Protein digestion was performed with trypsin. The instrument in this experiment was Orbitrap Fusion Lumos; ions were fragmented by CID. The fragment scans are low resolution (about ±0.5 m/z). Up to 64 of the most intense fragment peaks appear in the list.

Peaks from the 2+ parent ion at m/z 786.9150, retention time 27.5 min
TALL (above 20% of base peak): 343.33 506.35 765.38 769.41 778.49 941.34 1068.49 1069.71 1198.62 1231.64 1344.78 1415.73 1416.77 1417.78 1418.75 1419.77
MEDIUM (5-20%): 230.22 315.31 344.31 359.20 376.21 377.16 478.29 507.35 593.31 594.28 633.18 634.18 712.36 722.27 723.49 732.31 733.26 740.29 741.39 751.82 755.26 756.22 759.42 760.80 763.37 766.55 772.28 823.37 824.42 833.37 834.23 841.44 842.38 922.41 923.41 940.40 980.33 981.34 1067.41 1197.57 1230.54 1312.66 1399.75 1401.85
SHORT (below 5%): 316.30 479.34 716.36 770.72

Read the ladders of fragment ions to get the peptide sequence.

The precursor is at m/z 786.9150, its charge is 2+, and its neutral mass is 1571.815 Da.

The y series is read from the C-terminus and starts from water plus a proton (19.018):
y ion 376.21: +357.19 = perhaps K(+229.16)
y ion 633.18: +256.97 = a gap that fits A + W, or C(+57.02) + P, or E + Q, or R + T (order open)
y ion 732.31: +99.13 = V
y ion 833.37: +101.06 = T
y ion 980.33: +146.96 = F
y ion 1067.41: +87.08 = S
y ion 1230.54: +163.13 = Y
How far from the last y ion to MH+? 342.28 = L/I with the terminal +229.16

The b ladder begins at 1.007 (a proton) and is read from the N-terminus:
b1 343.33: +342.32 = L/I with the terminal +229.16
b2 506.35: +163.02 = Y
b3 593.31: +86.96 = S
b4 740.29: +146.98 = F
b5 841.44: +101.15 = T
b6 940.40: +98.96 = V
b7 1068.49: +128.09 = Q
b8 1197.57: +129.08 = E
Between the last b ion and the whole peptide (MH+ - H2O): 357.24 = perhaps K(+229.16)

These singly charged ions give only part of the sequence: [+229.1629]-LYSFTVQE[gap 357.19]. I and L are not distinguished.

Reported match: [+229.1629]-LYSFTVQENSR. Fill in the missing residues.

The gap of 357.19 is NSR, calculated 357.176.
Whole peptide: calculated 1571.815 Da, measured 1571.815.

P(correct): 99%
Annotated peaks: [(315.31, "a1"), (343.33, "b1"), (359.20, "y3-NH3"), (376.21, "y3"), (377.16, "y3 isotope"), (478.29, "a2"), (506.35, "b2"), (593.31, "b3"), (633.18, "y5"), (712.36, "a4"), (722.27, "b4-H2O"), (732.31, "y6"), (740.29, "b4"), (823.37, "b5-H2O"), (824.42, "b5-NH3"), (833.37, "y7"), (841.44, "b5"), (922.41, "b6-H2O"), (940.40, "b6"), (980.33, "y8"), (1067.41, "y9"), (1068.49, "b7"), (1197.57, "b8"), (1230.54, "y10")]